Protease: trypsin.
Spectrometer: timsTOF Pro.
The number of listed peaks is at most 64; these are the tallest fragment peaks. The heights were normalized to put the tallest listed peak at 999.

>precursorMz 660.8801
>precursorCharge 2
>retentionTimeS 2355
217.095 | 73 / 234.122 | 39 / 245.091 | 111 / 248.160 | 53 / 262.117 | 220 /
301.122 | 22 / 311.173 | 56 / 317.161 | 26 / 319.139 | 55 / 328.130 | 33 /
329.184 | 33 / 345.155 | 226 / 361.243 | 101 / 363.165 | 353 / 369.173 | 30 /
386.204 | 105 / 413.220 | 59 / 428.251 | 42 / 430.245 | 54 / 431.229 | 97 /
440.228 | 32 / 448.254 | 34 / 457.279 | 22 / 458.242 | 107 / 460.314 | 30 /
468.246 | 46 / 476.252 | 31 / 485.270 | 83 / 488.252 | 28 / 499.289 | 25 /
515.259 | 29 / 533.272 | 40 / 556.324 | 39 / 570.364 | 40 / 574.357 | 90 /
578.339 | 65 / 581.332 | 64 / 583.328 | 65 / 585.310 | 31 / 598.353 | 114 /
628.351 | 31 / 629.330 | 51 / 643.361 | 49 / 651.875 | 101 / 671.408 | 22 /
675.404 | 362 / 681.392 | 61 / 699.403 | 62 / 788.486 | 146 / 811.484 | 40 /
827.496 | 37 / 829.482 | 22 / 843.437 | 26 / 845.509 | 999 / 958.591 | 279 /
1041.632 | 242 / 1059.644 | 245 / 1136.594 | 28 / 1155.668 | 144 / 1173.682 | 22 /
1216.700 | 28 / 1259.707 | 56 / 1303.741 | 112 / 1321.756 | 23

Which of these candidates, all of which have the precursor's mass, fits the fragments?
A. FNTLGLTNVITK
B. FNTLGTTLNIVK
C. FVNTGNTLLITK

A fits best. Looking at matched b and y ions, we get 14 for A, 9 for B and 3 for C.

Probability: 99%
Fragment matches:
m/z 234.122: a2
m/z 245.091: b2-NH3
m/z 248.160: y2
m/z 262.117: b2
m/z 311.173: internal-NTL-H2O
m/z 329.184: internal-NTL
m/z 345.155: b3-H2O
m/z 361.243: y3
m/z 363.165: b3
m/z 386.204: internal-NTLG
m/z 428.251: internal-LTNV
m/z 448.254: a4
m/z 458.242: b4-H2O
m/z 460.314: y4
m/z 476.252: b4
m/z 515.259: b5-H2O
m/z 533.272: b5
m/z 574.357: y5
m/z 578.339: y11-H2O^2+
m/z 628.351: b6-H2O
m/z 629.330: b6-NH3
m/z 651.875: precursor-H2O^2+
m/z 675.404: y6
m/z 788.486: y7
m/z 827.496: y8-H2O
m/z 843.437: b8-H2O
m/z 845.509: y8
m/z 958.591: y9
m/z 1041.632: y10-H2O
m/z 1059.644: y10
m/z 1155.668: y11-H2O
m/z 1173.682: y11